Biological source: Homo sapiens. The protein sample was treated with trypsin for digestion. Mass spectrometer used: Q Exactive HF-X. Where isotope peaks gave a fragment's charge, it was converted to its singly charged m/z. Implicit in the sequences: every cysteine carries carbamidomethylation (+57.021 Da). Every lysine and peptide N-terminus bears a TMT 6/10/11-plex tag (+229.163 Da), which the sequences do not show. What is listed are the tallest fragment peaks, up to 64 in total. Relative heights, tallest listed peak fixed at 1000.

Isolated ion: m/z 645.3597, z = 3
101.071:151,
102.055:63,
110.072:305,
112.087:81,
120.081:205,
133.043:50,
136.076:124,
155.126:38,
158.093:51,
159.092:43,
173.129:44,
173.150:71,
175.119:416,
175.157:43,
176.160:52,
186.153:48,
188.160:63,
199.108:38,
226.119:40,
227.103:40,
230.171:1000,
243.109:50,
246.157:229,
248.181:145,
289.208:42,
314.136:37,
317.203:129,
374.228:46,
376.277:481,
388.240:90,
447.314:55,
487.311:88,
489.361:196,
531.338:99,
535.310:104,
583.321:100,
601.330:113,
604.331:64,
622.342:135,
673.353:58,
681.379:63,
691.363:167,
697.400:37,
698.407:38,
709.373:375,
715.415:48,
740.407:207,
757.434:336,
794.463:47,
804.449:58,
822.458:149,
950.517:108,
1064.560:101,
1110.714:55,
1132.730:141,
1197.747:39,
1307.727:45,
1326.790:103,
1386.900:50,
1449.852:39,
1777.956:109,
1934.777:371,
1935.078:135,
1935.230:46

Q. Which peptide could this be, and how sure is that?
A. {"SAFSSLQNIPESLRR": 0.99}

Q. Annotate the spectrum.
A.
  175.119 y1 +R
  531.338 y4 +SLR
  757.434 y6 +PE
  317.203 b1 +S
  388.240 b2 +A
  535.310 b3 +F
  622.342 b4 +S
  709.373 b5 +S
  822.458 b6 +L
  950.517 b7 +Q
  1064.560 b8 +N
  158.093 y1-NH3
  740.407 y6-NH3
  604.331 b4-H2O
  691.363 b5-H2O
  804.449 b6-H2O
  289.208 a1
  681.379 a5
  794.463 a6
  314.136 int. PES
  583.321 int. PESLR
  101.071 imm. Q
  102.055 imm. E
  112.087 imm. R-NH3
  120.081 imm. F
  230.171 tag ion

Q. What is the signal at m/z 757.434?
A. At m/z 757.434 the ion is y6, which denotes the last 6 residues (PESLRR), charge 1+.